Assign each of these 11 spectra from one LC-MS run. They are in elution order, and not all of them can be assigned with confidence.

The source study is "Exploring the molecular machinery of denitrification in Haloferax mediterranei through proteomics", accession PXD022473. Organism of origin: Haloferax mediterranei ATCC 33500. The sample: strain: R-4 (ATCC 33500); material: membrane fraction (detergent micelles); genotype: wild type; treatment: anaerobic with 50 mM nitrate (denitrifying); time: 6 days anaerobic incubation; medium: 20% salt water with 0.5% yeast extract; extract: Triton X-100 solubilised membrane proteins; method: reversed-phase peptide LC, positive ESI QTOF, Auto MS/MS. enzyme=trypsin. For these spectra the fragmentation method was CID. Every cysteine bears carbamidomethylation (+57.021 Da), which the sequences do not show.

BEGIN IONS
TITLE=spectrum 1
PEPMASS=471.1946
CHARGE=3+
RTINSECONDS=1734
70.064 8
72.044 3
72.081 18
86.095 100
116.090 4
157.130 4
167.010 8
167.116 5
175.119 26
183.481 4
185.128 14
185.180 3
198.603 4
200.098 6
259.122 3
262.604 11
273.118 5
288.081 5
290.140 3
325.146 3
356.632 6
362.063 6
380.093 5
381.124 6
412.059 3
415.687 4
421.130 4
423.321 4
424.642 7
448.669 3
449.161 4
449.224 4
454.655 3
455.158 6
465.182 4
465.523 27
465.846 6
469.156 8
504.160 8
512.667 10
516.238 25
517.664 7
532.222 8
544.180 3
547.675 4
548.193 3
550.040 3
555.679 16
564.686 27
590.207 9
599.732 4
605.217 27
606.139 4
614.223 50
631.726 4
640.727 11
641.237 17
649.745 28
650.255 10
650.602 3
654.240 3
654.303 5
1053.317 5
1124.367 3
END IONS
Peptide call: LAVSDEENPEDR plus a calcium ion in place of two protons (+37.947 Da), site not determined
Estimated confidence: low
Annotation: 70.064 is immonium P; 72.081 is immonium V; 86.095 is immonium L/I; 167.116 is b2-H2O; 175.119 is y1; 185.128 is b2; 273.118 is y2-NH3; 465.182 is parent-H2O+++; 465.523 is parent-NH3+++; 512.667 is y8-NH3++; 516.238 is y4; 555.679 is y9-H2O++; 564.686 is y9++; 605.217 is y10-H2O++; 614.223 is y10++; 640.727 is y11-H2O++; 641.237 is y11-NH3++; 649.745 is y11++

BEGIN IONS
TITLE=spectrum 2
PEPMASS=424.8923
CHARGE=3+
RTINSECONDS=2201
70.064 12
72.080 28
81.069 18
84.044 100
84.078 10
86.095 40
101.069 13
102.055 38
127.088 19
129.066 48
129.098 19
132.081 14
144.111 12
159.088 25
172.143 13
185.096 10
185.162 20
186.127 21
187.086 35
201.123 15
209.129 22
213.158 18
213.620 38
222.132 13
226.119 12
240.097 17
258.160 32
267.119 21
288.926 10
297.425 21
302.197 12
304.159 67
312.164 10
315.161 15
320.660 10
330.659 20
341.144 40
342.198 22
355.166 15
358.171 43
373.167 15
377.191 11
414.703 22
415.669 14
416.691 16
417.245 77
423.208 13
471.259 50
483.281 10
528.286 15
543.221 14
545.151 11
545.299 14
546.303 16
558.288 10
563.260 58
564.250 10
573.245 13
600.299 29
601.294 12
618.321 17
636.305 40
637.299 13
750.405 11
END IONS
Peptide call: K(+43.01)ADIEQQIER
Estimated confidence: low
Not ruled out: (+43.01)-KADIEQQIER - very low
Too few site-determining ions to place the modification firmly.
Annotation under the best match: 84.044 is immonium E-H2O; 86.095 is immonium L/I; 102.055 is immonium E; 144.111 is a1; 209.129 is y3++; 226.119 is b2-NH3; 304.159 is y2; 341.144 is b3-NH3; 358.171 is b3; 417.245 is y3; 471.259 is b4; 528.286 is y4-NH3; 545.299 is y4; 600.299 is b5

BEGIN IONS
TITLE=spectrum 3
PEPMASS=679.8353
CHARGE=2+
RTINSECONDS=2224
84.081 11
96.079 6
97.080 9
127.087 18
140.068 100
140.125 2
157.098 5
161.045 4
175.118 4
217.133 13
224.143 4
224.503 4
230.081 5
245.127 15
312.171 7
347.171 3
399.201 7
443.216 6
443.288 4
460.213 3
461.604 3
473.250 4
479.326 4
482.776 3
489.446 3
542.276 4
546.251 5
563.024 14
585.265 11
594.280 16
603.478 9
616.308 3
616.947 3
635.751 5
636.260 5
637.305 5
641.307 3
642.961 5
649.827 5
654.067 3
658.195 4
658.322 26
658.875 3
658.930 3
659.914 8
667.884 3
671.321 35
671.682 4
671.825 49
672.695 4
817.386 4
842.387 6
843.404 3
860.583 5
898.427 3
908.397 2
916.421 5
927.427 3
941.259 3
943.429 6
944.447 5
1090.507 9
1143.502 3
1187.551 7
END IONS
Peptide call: K(+43.01)PFTGGDAVMHR
Estimated confidence: medium
Annotation: 175.118 is y1; 312.171 is y2; 399.201 is b3-NH3; 443.216 is y3; 542.276 is y4; 585.265 is y11-H2O++; 594.280 is y11++; 671.321 is parent-NH3++; 671.825 is parent-NH3++ iso1; 817.386 is b8; 842.387 is y8; 898.427 is b9-H2O; 943.429 is y9; 1090.507 is y10; 1187.551 is y11

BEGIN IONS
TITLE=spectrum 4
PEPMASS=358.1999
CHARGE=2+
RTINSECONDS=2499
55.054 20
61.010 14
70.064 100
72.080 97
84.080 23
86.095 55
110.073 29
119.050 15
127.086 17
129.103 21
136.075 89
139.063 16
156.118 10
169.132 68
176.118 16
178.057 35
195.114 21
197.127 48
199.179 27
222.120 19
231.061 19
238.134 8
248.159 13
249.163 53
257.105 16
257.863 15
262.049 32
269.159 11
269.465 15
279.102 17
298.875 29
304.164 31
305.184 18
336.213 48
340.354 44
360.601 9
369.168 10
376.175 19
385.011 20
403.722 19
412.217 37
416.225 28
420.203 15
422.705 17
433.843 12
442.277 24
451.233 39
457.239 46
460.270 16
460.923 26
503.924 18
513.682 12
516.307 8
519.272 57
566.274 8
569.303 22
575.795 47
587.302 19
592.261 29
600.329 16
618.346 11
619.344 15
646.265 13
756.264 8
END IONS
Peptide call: PVVDGTK
Estimated confidence: fairly high
PTMs: none
Theoretical neutral mass: 714.3912 Da
Intensity explained: 30%
Termini: one end was not made by the enzyme
Stretches of unproven order: none
Annotation: 70.064 is immonium P; 72.080 is immonium V; 84.080 is immonium K-NH3; 129.103 is y1-H2O; 169.132 is a2; 197.127 is b2; 248.159 is y2; 305.184 is y3; 420.203 is y4; 519.272 is y5; 569.303 is b6; 600.329 is y6-H2O; 618.346 is y6

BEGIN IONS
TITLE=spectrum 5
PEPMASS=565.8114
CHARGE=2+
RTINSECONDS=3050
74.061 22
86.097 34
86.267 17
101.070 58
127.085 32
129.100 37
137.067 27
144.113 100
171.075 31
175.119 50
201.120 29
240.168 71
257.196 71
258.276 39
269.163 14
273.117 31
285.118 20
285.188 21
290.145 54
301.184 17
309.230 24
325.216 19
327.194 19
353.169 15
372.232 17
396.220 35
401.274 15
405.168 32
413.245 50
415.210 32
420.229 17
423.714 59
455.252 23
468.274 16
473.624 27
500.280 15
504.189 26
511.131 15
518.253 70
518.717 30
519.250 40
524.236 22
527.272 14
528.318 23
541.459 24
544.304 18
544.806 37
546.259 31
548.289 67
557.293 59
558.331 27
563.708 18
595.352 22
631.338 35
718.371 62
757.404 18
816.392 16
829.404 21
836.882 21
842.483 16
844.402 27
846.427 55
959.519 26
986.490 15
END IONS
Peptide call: K(+43.01)LQSILDDR
Estimated confidence: medium
Not ruled out: (+43.01)-KLQSILDDR - very low
Too few site-determining ions to place the modification firmly.
Annotation under the best match: 86.097 is immonium L/I; 101.070 is immonium Q; 144.113 is a1; 175.119 is y1; 257.196 is a2; 273.117 is y2-NH3; 285.188 is b2; 290.145 is y2; 396.220 is b3-NH3; 405.168 is y3; 413.245 is b3; 415.210 is y7-NH3++; 423.714 is y7++; 500.280 is b4; 518.253 is y4; 557.293 is parent-NH3++; 595.352 is b5-H2O; 631.338 is y5; 718.371 is y6; 829.404 is y7-NH3; 846.427 is y7; 959.519 is y8

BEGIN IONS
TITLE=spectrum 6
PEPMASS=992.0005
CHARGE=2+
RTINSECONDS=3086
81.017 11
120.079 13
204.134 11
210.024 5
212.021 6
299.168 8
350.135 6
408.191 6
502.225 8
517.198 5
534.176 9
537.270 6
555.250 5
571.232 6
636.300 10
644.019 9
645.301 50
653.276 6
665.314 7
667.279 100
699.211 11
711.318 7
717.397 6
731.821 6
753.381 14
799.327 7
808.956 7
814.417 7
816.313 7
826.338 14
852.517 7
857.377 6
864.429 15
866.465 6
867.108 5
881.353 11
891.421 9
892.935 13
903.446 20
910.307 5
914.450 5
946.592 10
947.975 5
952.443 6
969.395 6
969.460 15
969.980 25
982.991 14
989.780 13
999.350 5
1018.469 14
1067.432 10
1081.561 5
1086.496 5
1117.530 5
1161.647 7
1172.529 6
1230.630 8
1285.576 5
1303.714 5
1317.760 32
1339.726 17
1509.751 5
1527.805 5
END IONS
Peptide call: VVGPDGEVIVN(+0.98)GEEIRDGK
Estimated confidence: fairly high
PTMs: deamidation on N11
Theoretical neutral mass: 1981.9956 Da
Intensity explained: 19%
Stretches of unproven order: P4-V8, G12-E13, E14-D17, G18-K19
Annotation: 204.134 is y2; 636.300 is b7-H2O; 717.397 is y6; 753.381 is b8; 864.429 is y16++; 866.465 is b9; 892.935 is y17++; 903.446 is y8; 982.991 is parent-H2O++; 1018.469 is y9; 1117.530 is y10; 1230.630 is y11

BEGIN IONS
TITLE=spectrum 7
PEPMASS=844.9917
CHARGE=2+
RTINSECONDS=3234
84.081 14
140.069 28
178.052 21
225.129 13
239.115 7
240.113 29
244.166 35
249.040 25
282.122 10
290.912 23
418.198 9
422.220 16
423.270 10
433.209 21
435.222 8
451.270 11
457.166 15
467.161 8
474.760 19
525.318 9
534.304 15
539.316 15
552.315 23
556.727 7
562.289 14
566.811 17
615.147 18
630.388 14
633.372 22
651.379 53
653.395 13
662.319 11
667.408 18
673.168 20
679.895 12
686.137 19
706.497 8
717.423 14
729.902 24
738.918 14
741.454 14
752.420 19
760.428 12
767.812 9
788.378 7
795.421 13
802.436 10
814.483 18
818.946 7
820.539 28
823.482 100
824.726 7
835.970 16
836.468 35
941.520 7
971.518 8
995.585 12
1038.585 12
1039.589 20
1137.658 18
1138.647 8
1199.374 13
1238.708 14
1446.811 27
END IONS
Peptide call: VITHTVPAELK(+43.01)NVPK
Estimated confidence: low
Annotation: 84.081 is immonium K-NH3; 244.166 is y2; 423.270 is a4; 451.270 is b4; 474.760 is b9++; 534.304 is b5-H2O; 552.315 is b5; 633.372 is b6-H2O; 651.379 is b6; 729.902 is y13-H2O++; 738.918 is y13++; 741.454 is y6; 835.970 is parent-H2O++; 836.468 is parent-NH3++; 1038.585 is y9; 1137.658 is y10; 1238.708 is y11

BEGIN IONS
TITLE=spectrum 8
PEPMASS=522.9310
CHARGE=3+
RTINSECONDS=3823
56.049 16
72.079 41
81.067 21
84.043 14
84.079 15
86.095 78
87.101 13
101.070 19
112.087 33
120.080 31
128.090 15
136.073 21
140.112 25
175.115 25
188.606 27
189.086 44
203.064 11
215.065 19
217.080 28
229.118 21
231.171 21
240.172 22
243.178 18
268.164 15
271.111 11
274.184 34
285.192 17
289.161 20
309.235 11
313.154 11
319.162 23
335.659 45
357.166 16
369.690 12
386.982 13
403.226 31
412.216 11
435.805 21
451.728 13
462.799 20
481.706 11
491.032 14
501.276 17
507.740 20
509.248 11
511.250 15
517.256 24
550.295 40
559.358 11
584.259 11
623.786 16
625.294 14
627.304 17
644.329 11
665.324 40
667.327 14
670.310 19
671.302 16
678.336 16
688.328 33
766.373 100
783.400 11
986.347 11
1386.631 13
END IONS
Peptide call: K(+43.01)LDSGGSLTDFEVR
Estimated confidence: medium
Not ruled out: (+43.01)-KLDSGGSLTDFEVR - very low
Too few site-determining ions to place the modification firmly.
Annotation under the best match: 72.079 is immonium V; 84.043 is immonium E-H2O; 86.095 is immonium L/I; 112.087 is immonium R-NH3; 120.080 is immonium F; 189.086 is internal-TD-CO; 203.064 is internal-DS; 217.080 is internal-TD; 229.118 is internal-LD; 268.164 is b2-NH3; 274.184 is y2; 285.192 is b2; 335.659 is b7-H2O++; 403.226 is y3; 451.728 is b9++; 509.248 is b10++; 517.256 is parent-NH3+++; 550.295 is y4; 584.259 is b6-NH3; 665.324 is y5; 670.310 is b7-H2O; 671.302 is b7-NH3; 688.328 is b7; 766.373 is y6; 783.400 is b8-H2O

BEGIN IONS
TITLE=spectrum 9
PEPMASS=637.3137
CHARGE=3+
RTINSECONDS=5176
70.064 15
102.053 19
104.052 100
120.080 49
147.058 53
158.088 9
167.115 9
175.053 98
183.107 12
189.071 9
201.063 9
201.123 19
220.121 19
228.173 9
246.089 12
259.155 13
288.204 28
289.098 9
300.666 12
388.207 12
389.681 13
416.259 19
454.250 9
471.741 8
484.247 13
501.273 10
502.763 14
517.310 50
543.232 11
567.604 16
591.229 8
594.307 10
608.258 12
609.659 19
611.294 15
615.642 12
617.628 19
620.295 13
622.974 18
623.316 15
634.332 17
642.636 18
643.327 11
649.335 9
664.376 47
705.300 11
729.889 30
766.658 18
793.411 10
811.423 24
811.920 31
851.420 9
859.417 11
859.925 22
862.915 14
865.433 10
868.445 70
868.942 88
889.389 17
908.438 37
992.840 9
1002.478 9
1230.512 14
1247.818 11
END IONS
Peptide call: (+43.01)-MNYRPPSLDEFTQLR
Estimated confidence: fairly high
PTMs: carbamylation on the N-terminus
Theoretical neutral mass: 1908.9152 Da
Intensity explained: 69%
Stretches of unproven order: P6-S7, L14-R15
Annotation: 70.064 is immonium P; 102.053 is immonium E; 104.052 is immonium M; 120.080 is immonium F; 147.058 is a1; 175.053 is b1; 201.123 is internal-SL; 259.155 is y4++; 288.204 is y2; 289.098 is b2; 388.207 is y6-H2O++; 416.259 is y3; 502.763 is y8-NH3++; 517.310 is y4; 591.229 is b4-NH3; 594.307 is y10-H2O++; 608.258 is b4; 643.327 is y11-NH3++; 664.376 is y5; 705.300 is b5; 729.889 is y12++; 793.411 is y6; 811.423 is y13++; 811.920 is y13++ iso1; 859.417 is b14-H2O++; 859.925 is y14-NH3++; 868.445 is y14++; 868.942 is y14++ iso1; 889.389 is b7; 908.438 is y7; 1002.478 is b8

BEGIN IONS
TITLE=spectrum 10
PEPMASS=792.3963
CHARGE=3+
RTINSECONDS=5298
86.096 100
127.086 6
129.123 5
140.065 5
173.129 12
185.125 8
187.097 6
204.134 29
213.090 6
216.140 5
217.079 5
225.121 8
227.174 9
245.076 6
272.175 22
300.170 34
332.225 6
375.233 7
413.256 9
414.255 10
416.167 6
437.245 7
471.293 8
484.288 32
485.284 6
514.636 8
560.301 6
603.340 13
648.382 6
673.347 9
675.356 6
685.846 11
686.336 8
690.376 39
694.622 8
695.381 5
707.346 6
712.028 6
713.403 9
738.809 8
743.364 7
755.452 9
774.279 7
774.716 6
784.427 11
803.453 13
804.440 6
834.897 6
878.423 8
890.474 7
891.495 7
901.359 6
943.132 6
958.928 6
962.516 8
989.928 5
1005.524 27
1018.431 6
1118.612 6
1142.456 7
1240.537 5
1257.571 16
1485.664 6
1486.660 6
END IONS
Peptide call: LWLATQADNDEIDSLSDLK(+43.01)GK
Estimated confidence: fairly high
PTMs: carbamylation on K19
Theoretical neutral mass: 2374.1652 Da
Intensity explained: 60%
Stretches of unproven order: L1-W2, T5-Q6, D8-E11, D17-L18, G20-K21
Annotation: 86.096 is immonium L/I; 204.134 is y2; 217.079 is internal-DE-CO; 245.076 is internal-DE; 272.175 is a2; 300.170 is b2; 375.233 is y3; 413.256 is b3; 437.245 is y8-NH3++; 471.293 is y4-NH3; 484.288 is b4; 603.340 is y5; 673.347 is y6-NH3; 690.376 is y6; 695.381 is b6-H2O; 713.403 is b6; 784.427 is b7; 803.453 is y7; 1005.524 is y9; 1118.612 is y10; 1240.537 is b11-NH3; 1257.571 is b11; 1485.664 is b13; 1486.660 is b13 iso1

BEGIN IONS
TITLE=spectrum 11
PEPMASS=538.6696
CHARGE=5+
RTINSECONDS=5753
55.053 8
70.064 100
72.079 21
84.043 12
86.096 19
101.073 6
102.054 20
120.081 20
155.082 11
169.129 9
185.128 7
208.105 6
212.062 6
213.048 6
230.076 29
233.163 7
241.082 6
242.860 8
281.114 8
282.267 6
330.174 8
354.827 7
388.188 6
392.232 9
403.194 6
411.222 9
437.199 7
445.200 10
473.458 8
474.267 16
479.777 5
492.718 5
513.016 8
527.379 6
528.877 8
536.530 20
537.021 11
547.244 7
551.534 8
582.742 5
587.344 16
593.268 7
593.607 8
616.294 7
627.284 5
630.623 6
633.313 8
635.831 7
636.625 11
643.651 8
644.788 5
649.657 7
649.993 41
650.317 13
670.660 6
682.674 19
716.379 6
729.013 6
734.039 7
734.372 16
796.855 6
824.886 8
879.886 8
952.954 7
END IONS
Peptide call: DNLFGPVGDRPITVEEEPVLDAIR with a calcium ion in place of two protons (+37.947 Da); the site is not settled
Estimated confidence: low
Annotation: 70.064 is immonium P; 72.079 is immonium V; 84.043 is immonium E-H2O; 86.096 is immonium L/I; 102.054 is immonium E; 120.081 is immonium F; 213.048 is b2-NH3; 230.076 is b2; 474.267 is y4; 547.244 is b5; 587.344 is y5; 627.284 is b6-NH3; 649.657 is y17+++; 682.674 is y18+++; 734.039 is y20+++; 734.372 is y20+++ iso1; 824.886 is b15++